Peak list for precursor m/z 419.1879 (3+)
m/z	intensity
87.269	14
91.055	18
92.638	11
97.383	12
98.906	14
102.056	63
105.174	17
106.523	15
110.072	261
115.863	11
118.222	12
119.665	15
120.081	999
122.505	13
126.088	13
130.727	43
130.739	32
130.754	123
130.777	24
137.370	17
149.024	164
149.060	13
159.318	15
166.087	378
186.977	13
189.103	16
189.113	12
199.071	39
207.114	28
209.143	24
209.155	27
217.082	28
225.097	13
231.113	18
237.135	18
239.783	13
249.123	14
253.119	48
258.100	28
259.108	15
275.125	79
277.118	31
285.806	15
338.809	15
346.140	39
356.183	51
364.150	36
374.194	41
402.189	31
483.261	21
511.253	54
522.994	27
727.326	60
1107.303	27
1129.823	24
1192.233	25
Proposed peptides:
1. HHVHSEFESF (confidence 99%)
Molecular formula: C57H74N16O17 | Theoretical neutral mass: 1254.5418 Da | Precursor mass error: +0.1 ppm | Intensity explained: 70% | From protein: Transcription factor PU.1 (SPI1, P17947) | Taxon: Homo sapiens | Neutral mass: 1254.542 Da | Residues the ladder does not order: S5-E6, F7-E8
Fragment ions:
| m/z | ion |
|---|---|
| 102.056 | imm(E) |
| 110.072 | imm(H) |
| 120.081 | imm(F) |
| 166.087 | y1 |
| 199.071 | int SE-H2O |
| 217.082 | int SE |
| 225.097 | int HS |
| 237.135 | int HV |
| 249.123 | int EF-CO |
| 253.119 | y2 |
| 259.108 | int EF-H2O |
| 275.125 | b2 |
| 277.118 | int EF |
| 356.183 | b3-H2O |
| 364.150 | y3-H2O |
| 374.194 | b3 |
| 483.261 | a4 |
| 511.253 | b4 |
| 727.326 | b6 |

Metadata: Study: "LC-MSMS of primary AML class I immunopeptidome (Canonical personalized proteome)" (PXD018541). This sample is of Homo sapiens origin. Was there a digestion step? No, the peptides were measured without protease treatment. Instrument = Q Exactive HF.